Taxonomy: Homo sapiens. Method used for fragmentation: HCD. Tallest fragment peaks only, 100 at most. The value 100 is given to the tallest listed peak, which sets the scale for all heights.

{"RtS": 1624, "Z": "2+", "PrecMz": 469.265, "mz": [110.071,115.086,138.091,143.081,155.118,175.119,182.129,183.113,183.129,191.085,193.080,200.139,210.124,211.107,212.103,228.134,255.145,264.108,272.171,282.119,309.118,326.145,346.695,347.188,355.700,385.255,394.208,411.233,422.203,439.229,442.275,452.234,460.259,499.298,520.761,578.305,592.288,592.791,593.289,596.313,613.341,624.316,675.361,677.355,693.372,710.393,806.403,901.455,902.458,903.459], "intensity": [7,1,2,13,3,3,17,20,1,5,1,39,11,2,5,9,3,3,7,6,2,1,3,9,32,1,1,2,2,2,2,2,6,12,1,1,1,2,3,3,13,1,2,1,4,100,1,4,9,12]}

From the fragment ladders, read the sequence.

Converting the precursor at m/z 469.265 (2+) to neutral mass gives 936.515 Da.

Series: y; read from: C-terminus; start: water plus a proton (19.018):
y1 175.119: +156.101 = R
y2 272.171: +97.052 = P
y3 385.255: +113.084 = L/I
y4 442.275: +57.020 = G
y5 499.298: +57.023 = G
y6 613.341: +114.043 = N
y7 710.393: +97.052 = P
What is left from the last y ion to MH+: 227.13 = perhaps A + R, or L/I + N, or Q + V (order unknown)

Stepping through the b ions from the N-terminus, beginning from a proton (1.007):
b2 228.134: +227.127 = perhaps A + R, or L/I + N, or Q + V (order unknown)
b4 439.229: +211.095 = perhaps N + P (order unknown)

That gives (227.127 Da)PNGGLPR; these steps do not settle the rest. Mass does not tell L from I, so L stands for either.

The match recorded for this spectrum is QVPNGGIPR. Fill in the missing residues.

Gap 227.127 -> QV (227.127)
Calculated mass 936.514 Da; observed 936.515 Da.

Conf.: near certain
Marked peaks: 710.393 [y7] | 200.139 [a2] | 355.700 [y7^2] | 613.341 [y6] | 499.298 [y5] | 210.124 [b2-H2O] | 228.134 [b2] | 347.188 [y7-NH3^2] | 272.171 [y2] | 460.259 [p-H2O^2] | 212.103 [int(PN)] | 693.372 [y7-NH3] | 596.313 [y6-NH3] | 255.145 [y2-NH3] | 175.119 [y1] | 439.229 [b4] | 442.275 [y4] | 211.107 [b2-NH3] | 422.203 [b4-NH3] | 411.233 [a4] | 326.145 [int(PNGG)] | 385.255 [y3]